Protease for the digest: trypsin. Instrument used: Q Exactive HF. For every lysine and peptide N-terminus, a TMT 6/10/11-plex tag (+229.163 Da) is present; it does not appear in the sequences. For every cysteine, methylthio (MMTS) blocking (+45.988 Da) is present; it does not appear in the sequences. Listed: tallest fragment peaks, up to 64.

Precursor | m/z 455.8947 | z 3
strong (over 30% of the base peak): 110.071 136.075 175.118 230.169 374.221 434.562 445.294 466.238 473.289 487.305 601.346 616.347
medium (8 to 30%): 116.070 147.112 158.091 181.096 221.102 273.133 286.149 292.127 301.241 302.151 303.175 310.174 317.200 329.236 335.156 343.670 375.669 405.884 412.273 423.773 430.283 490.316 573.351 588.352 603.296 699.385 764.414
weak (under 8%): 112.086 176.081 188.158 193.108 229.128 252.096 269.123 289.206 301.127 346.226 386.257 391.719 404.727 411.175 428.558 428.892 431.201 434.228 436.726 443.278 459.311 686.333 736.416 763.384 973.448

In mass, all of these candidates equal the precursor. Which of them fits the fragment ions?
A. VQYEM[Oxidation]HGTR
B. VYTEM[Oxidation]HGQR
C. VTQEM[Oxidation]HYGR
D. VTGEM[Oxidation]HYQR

(D)
b and y ions that find a matching peak: 2 for A, 3 for B, 3 for C and 11 for D.

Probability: 0.99
Ions assigned: Imm-H 110.071; Imm-R-NH3 112.086; Imm-Y 136.075; y1-NH3 158.091; y1 175.118; whole tag 230.169; internal-HY-CO 273.133; y2-NH3 286.149; internal-YQ 292.127; internal-HY 301.127; a1 301.241; y4++ 302.151; y2 303.175; b1 329.236; y5-CH4SO++ 343.670; y5++ 375.669; b2-H2O 412.273; b2 430.283; precursor-CH4SO+++ 434.562; a3 459.311; y3 466.238; b3 487.305; a4 588.352; y4 603.296; b4 616.347; y5-CH4SO 686.333; b5-CH4SO 699.385; b5 763.384; y8-CH4SO 973.448